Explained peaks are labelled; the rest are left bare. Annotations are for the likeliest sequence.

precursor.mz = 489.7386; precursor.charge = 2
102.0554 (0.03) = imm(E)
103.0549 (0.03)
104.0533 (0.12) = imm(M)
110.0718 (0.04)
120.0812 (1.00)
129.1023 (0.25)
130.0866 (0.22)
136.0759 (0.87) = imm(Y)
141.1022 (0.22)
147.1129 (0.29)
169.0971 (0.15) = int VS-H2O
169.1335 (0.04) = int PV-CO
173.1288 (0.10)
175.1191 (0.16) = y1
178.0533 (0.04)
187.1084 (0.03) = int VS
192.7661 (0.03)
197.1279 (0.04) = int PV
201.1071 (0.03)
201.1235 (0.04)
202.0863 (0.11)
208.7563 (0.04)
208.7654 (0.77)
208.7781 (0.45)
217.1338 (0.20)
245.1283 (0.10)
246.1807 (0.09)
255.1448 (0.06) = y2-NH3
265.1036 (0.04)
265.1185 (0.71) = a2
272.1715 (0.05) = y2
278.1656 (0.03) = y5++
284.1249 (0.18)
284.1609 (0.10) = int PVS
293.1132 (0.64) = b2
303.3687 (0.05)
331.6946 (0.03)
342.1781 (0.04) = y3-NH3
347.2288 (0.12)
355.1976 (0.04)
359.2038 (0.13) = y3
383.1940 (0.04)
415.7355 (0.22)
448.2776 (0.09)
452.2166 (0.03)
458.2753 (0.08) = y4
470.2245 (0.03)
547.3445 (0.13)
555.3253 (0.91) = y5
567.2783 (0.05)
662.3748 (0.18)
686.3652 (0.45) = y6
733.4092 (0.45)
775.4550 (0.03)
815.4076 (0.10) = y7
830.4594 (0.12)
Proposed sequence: YEMPVSPR
Estimated probability: 99%
Formula: C43H67N11O13S
Monoisotopic mass: 977.4641 Da
Explained intensity: 45%
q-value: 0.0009
Precursor neutral mass: 977.463 Da
Order not fixed by the main ion series: none

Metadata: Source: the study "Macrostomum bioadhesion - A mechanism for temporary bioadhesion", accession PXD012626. Species sampled: Macrostomum lignano. Sample conditions: strain: DV1; material: tail tissue; extract: deglycosylated. The protease here was trypsin. Precursors were fragmented using HCD; instrument: Q Exactive.